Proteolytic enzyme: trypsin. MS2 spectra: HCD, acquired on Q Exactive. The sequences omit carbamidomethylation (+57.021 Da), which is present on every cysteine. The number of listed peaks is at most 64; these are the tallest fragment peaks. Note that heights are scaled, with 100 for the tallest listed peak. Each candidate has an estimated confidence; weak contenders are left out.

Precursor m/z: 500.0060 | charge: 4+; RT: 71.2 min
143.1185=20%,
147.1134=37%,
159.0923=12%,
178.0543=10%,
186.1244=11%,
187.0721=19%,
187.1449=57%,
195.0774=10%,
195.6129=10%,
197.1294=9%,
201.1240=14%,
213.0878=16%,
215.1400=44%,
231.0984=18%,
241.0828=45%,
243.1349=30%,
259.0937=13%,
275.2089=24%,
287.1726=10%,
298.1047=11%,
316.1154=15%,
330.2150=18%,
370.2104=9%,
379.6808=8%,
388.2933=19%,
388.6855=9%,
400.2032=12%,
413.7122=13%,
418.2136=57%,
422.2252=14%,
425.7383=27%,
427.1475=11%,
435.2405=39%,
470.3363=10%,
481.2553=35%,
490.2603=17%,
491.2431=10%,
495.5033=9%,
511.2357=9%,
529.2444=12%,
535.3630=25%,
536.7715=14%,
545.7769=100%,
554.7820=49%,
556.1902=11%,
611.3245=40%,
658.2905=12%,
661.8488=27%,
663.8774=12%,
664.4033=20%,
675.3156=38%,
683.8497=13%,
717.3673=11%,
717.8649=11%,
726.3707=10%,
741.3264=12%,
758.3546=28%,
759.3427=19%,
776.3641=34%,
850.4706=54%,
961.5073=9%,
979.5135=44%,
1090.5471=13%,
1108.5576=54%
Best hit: KGTMQETIEEGEEFLKK (prob. 99%)
Formula: C86H141N21O31S
Calculated mass: 1995.9823 Da
Mass error: +6.3 ppm
Explained intensity: 81%
Bond coverage: 14 of 16
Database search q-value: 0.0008
Measured neutral mass: 1995.995 Da
Order not shown by the fragments: K1-G2, G11-E12
Ions assigned:
m/z 147.1134: y1
m/z 275.2089: y2
m/z 388.2933: y3
m/z 535.3630: y4
m/z 664.4033: y5
m/z 850.4706: y7
m/z 425.7383: y7^2
m/z 979.5135: y8
m/z 490.2603: y8^2
m/z 1108.5576: y9
m/z 554.7820: y9^2
m/z 611.3245: y10^2
m/z 661.8488: y11^2
m/z 726.3707: y12^2
m/z 186.1244: b2
m/z 287.1726: b3
m/z 418.2136: b4
m/z 675.3156: b6
m/z 776.3641: b7
m/z 388.6855: b7^2
m/z 961.5073: y8-18
m/z 481.2553: y8-18^2
m/z 1090.5471: y9-18
m/z 545.7769: y9-18^2
m/z 717.3673: y12-18^2
m/z 400.2032: b4-18
m/z 529.2444: b5-17
m/z 658.2905: b6-17
m/z 758.3546: b7-18
m/z 759.3427: b7-17
m/z 379.6808: b7-18^2
m/z 495.5033: p-18^4
m/z 187.0721: EG internal
m/z 187.1449: TI-28 internal
m/z 197.1294: TI-18 internal
m/z 213.0878: ET-18 internal
m/z 215.1400: TI internal
m/z 231.0984: ET internal
m/z 241.0828: EE-18 internal
m/z 243.1349: IE internal
m/z 259.0937: EE internal
m/z 298.1047: EEG-18 internal
m/z 316.1154: EEG internal
m/z 717.8649: y12-18^2 13C